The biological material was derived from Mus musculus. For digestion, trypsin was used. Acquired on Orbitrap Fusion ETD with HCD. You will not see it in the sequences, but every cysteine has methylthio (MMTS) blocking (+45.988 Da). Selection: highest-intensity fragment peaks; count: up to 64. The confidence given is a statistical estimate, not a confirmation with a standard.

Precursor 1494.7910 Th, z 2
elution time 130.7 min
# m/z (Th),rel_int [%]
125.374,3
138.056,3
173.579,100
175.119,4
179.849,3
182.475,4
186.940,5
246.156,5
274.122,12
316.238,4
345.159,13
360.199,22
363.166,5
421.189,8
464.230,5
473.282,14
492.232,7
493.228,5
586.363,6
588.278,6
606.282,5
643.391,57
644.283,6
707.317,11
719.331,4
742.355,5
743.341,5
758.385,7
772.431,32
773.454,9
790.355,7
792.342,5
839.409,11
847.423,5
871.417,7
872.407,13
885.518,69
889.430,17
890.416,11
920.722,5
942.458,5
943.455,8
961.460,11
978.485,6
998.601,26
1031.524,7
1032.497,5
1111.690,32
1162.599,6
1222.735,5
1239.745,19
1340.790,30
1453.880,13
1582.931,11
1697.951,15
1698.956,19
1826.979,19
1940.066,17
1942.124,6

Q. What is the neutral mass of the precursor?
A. Take the m/z, subtract 1.00728, multiply what remains by 2, and you get 2987.567 Da.

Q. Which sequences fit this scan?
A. MAAAFNTTVAALEDELTQLILEGLINAR
Estimated confidence: confident, 99%

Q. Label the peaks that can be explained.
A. 885.518 y8; 643.391 y6; 772.431 y7; 1111.690 y10; 1340.790 y12; 998.601 y9; 360.199 y3; 1698.956 y15 isotope; 1826.979 y16; 1239.745 y11; 1940.066 y17; 889.430 b9-H2O; 1697.951 y15; 473.282 y4; 1453.880 y13; 345.159 b4; 274.122 b3; 1582.931 y14; 707.317 b7; 890.416 b9-NH3; 961.460 b10-NH3; 492.232 b5; 790.355 b8-H2O; 586.363 y5; 1162.599 b12; 978.485 b10; 606.282 b6; 1032.497 b11-NH3; 363.166 internal-FNT; 464.230 a5; 246.156 y2; 1222.735 y11-NH3; 175.119 y1